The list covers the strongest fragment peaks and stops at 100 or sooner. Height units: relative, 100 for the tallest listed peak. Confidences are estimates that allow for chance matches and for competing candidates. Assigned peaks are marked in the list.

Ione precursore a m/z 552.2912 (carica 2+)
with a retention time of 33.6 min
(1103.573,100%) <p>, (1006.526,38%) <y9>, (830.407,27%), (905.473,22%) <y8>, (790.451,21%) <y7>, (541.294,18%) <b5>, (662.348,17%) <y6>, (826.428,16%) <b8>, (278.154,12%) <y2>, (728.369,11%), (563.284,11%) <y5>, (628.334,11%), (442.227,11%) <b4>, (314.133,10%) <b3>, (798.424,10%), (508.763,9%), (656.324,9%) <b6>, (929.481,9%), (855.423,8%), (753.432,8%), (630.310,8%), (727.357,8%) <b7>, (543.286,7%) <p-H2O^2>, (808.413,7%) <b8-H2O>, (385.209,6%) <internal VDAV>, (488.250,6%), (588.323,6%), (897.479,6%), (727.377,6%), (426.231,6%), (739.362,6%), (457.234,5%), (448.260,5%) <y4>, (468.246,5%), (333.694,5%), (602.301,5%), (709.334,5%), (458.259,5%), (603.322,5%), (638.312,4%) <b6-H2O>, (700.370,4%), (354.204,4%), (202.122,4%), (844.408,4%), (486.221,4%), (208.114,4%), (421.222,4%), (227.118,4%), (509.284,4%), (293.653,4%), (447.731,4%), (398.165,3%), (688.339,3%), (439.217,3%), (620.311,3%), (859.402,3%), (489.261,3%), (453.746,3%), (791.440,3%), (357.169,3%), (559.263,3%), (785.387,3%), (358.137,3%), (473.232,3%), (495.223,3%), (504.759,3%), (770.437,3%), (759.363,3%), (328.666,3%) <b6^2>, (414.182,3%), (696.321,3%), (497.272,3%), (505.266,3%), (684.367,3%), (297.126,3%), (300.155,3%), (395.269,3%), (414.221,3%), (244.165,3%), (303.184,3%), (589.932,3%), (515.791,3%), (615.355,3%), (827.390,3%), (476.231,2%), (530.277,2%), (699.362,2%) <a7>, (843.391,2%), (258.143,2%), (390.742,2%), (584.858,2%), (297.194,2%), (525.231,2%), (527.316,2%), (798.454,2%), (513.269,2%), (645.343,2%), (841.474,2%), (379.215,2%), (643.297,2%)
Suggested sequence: PTDKVDAVMK
Posterior probability: 99%
Modified residues: none; Formula: C47H82N12O16S; Mass error: -1.3 ppm; Matched intensity: 49%; Bonds covered: 8 of 9; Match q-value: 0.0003; Source protein: DUF885 domain-containing protein (CCNA_03382, A0A0H3CCY9); Position in protein: 178-187; Measured neutral mass: 1102.568 Da; Specificity: one end was not made by the enzyme; Order not shown by the fragments: M9-K10

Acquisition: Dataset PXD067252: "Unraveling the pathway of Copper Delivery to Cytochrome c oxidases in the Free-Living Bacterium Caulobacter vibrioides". Origin (species): Caulobacter vibrioides NA1000. Protease: trypsin. Analysis was carried out on timsTOF Pro.